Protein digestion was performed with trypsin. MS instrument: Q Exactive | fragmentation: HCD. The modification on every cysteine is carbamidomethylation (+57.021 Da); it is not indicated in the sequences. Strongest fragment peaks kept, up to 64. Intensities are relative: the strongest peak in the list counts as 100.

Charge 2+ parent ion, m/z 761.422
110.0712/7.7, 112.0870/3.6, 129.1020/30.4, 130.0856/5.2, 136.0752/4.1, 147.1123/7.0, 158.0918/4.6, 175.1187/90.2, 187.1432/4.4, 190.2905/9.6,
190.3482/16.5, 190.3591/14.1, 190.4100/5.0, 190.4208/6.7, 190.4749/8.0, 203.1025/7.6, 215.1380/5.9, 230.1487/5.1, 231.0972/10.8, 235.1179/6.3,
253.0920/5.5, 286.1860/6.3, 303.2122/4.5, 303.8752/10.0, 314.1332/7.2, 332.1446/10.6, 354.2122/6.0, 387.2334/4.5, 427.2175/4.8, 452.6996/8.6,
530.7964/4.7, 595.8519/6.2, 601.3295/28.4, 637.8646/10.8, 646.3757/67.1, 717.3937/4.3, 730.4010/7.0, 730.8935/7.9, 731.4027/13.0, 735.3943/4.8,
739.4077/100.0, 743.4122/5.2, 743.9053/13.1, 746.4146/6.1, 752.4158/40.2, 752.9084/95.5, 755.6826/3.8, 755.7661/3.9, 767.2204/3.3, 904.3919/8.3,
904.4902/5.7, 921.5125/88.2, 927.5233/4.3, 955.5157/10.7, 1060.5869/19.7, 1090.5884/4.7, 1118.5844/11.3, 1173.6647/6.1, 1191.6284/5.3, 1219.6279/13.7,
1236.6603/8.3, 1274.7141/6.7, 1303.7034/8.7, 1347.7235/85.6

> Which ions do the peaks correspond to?
y1 +R at 175.1187 | y2 +K at 303.2122 | y8 at 921.5125 | y10 2+ +IR at 595.8519 | y11 2+ +T at 646.3757 | b2 +TE at 231.0972 | b3 +T at 332.1446 | b5 +IR at 601.3295 | b9 at 955.5157 | b10 +Y at 1118.5844 | b11 +T at 1219.6279 | b12 +K at 1347.7235 | y1-NH3 at 158.0918 | y2-NH3 at 286.1860 | y3-NH3 at 387.2334 | y8-NH3 at 904.4902 | y9-NH3 at 1060.5869 | y9-NH3 2+ at 530.7964 | y10-NH3 at 1173.6647 | y11-NH3 at 1274.7141 | y11-NH3 2+ at 637.8646 | b3-H2O at 314.1332 | b4-H2O at 427.2175 | a2 at 203.1025 | a9 at 927.5233 | a10 at 1090.5884 | a11 at 1191.6284 | prec-H2O 2+ at 752.4158 | prec-NH3 2+ at 752.9084 | internal TI-CO at 187.1432 | internal TI at 215.1380 | internal TK at 230.1487 | imm(R-NH3) at 112.0870 | imm(Y) at 136.0752

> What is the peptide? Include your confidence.
TETIRPASVYTKR, 0.99